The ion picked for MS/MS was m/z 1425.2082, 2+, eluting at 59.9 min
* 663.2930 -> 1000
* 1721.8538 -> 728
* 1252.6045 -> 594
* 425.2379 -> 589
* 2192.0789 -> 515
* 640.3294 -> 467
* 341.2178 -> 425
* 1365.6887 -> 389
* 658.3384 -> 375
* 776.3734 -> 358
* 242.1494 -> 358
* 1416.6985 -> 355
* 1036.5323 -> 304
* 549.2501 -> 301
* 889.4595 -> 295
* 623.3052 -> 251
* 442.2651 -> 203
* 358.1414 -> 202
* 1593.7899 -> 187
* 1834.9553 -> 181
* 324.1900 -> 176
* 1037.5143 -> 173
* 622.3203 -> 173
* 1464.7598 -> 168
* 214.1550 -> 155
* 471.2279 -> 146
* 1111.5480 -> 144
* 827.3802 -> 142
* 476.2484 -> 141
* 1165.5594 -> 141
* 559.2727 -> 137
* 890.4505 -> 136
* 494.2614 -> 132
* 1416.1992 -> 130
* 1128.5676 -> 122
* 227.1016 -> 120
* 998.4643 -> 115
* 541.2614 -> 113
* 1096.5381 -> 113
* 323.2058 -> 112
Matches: {"QLVTSEPEMIGAEVISEFLINGEESK": "99%"}
Mods: none | Elemental formula: C124H201N29O45S | Source protein: Trafficking protein particle complex subunit 8 (TRAPPC8, Q9Y2L5) | Position in protein: 795-820 | Order not shown by the fragments: Q1-L2, S5-E6, P7-M9, G11-A12, S16-E17, G22-K26
Matched peaks:
| m/z | ion |
|---|---|
| 214.1550 | a2 |
| 227.1016 | internal-EP |
| 242.1494 | b2 |
| 323.2058 | b3-H2O |
| 324.1900 | b3-NH3 |
| 341.2178 | b3 |
| 358.1414 | internal-PEM |
| 425.2379 | b4-NH3 |
| 442.2651 | b4 |
| 471.2279 | internal-PEMI |
| 549.2501 | y5 |
| 640.3294 | b6-H2O |
| 658.3384 | b6 |
| 663.2930 | y6 |
| 776.3734 | y7 |
| 889.4595 | y8 |
| 1036.5323 | y9 |
| 1096.5381 | y20++ |
| 1128.5676 | b10 |
| 1252.6045 | y11 |
| 1365.6887 | y12 |
| 1416.1992 | precursor-H2O++ |
| 1416.6985 | precursor-NH3++ |
| 1464.7598 | y13 |
| 1593.7899 | y14 |
| 1721.8538 | y16 |
| 1834.9553 | y17 |
| 2192.0789 | y20 |

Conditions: organism=Homo sapiens. Protease: trypsin. The peptide ions were fragmented by HCD.